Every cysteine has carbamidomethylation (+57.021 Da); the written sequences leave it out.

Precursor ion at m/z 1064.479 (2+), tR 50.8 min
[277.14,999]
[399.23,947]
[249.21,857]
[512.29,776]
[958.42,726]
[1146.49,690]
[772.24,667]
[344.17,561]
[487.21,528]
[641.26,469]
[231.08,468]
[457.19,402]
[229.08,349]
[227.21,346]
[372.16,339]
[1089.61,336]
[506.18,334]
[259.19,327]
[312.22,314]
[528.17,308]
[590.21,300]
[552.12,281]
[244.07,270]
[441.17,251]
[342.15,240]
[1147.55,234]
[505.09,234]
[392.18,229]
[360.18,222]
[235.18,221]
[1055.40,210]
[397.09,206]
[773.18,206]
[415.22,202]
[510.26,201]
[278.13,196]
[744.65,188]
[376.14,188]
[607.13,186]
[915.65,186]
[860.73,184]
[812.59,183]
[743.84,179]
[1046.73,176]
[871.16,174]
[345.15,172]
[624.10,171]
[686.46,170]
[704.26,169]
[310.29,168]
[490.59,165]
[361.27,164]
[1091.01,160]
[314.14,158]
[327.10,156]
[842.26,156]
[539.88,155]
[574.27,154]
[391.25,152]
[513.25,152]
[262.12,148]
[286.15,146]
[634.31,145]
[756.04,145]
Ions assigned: y2 +HR at 312.22; y3 +S at 399.23; y4 +L at 512.29; y5 +E at 641.26; y6 +M at 772.24; y8 +SV at 958.42; y9 +M at 1089.61; y10 +G at 1146.49; y14++ at 812.59; b2 +EF at 277.14; b4 +ID at 505.09; b2-H2O at 259.19; b3-H2O at 372.16; b4-H2O at 487.21; b5-H2O at 634.31; a2 at 249.21; prec-H2O++ at 1055.40; y4 iso1 at 513.25; y6 iso1 at 773.18; y10 iso1 at 1147.55
Peptide call: EFIDFNESGMSVMELSHR
Assignment confidence: very high
PTMs: none; Elemental formula: C91H138N24O31S2; Backbone bonds with an ion: 10 of 17; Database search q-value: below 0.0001; From protein: Phosphoserine aminotransferase (serC, P80862); Protein's organism: Bacillus subtilis; Order not shown by the fragments: E1-F2, I3-D4, F5-S8, S11-V12, H17-R18

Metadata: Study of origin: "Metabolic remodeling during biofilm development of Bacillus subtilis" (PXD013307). Organism: Bacillus subtilis subsp. subtilis NCIB 3610 = ATCC 6051 = DSM 10. The sample: strain: NCIB 3610; material: pellicle biofilm cells; time: 28 h. The digesting enzyme was trypsin. Tandem mass spectra were obtained by HCD. MS2 resolution: low (0.5 m/z tolerance).